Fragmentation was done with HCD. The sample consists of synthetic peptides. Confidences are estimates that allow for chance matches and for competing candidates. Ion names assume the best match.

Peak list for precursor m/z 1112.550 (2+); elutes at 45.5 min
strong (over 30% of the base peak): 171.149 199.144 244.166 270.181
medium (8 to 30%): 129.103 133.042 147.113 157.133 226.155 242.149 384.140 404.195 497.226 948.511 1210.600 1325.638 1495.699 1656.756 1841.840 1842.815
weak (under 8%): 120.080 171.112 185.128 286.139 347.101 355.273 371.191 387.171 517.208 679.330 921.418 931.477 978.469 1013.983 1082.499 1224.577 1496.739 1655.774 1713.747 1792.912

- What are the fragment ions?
  147.113 → y1 +K
244.166 → y2 +P
404.195 → y3 +C[Carbamidomethyl]
679.330 → y5 +QF
948.511 → y7 +RL
1210.600 → y9 +FD
1325.638 → y10 +D
1655.774 → y13 +C[Carbamidomethyl]GL
1841.840 → y15 +GE
921.418 → y15(2+)
199.144 → b2 +VV
270.181 → b3 +A
129.103 → y1-H2O
226.155 → y2-H2O
387.171 → y3-NH3
931.477 → y7-NH3
171.149 → a2
157.133 → internal-AI-CO
171.112 → internal-VA
185.128 → internal-AI
242.149 → internal-LQ
286.139 → internal-GLD
347.101 → internal-GEC[Carbamidomethyl]
371.191 → internal-AIGE
120.080 → immonium F
133.042 → immonium C(cam)

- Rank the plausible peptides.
  1. VVAIGEC[Carbamidomethyl]GLDFDRLQFC[Carbamidomethyl]PK: 0.99

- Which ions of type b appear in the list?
  b2 and b3.

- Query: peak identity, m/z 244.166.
  m/z 244.166 represents y2, namely the last 2 residues (PK), charge 1+.